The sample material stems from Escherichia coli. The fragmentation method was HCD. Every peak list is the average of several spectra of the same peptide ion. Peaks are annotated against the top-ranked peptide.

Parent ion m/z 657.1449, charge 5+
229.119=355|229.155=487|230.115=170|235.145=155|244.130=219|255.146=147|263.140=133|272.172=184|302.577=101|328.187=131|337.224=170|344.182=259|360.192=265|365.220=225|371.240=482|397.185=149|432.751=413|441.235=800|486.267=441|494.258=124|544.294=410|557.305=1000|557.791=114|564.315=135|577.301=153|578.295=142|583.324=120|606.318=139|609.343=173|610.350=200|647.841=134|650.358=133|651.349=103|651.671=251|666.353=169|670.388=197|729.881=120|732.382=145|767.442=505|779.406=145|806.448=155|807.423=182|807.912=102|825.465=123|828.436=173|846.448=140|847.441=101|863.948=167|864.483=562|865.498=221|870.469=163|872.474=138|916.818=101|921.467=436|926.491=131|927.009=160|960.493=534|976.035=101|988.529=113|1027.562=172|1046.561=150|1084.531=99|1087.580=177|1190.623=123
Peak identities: [(229.119, "b2"), (255.146, "y2-NH3"), (272.172, "y2"), (328.187, "b3"), (371.240, "y3"), (397.185, "internal PGAGN"), (432.751, "y8(2+)"), (486.267, "y4"), (494.258, "internal PPIAD"), (557.305, "y5"), (564.315, "b5"), (670.388, "y6"), (767.442, "y7"), (828.436, "b9-H2O"), (846.448, "b9"), (847.441, "b9+i"), (870.469, "y15(2+)"), (921.467, "b19(2+)"), (927.009, "y16(2+)"), (960.493, "b10"), (1027.562, "y9"), (1190.623, "y10")]
Assignment: DLVVHPGAGNPDGTVLN[+0.9840]ALLHYYPPIADVPR [near certain, 98%]
Monoisotopic mass: 3280.6881 Da
Bond coverage: 17 of 30
Protein: Ribosomal large subunit pseudouridine synthase D (rluD, P33643)
Taxon: Escherichia coli
Residues the ladder does not order: D1-L2, V4-H5, P6-G9, P11-V15, N17-L19, L20-H21, P30-R31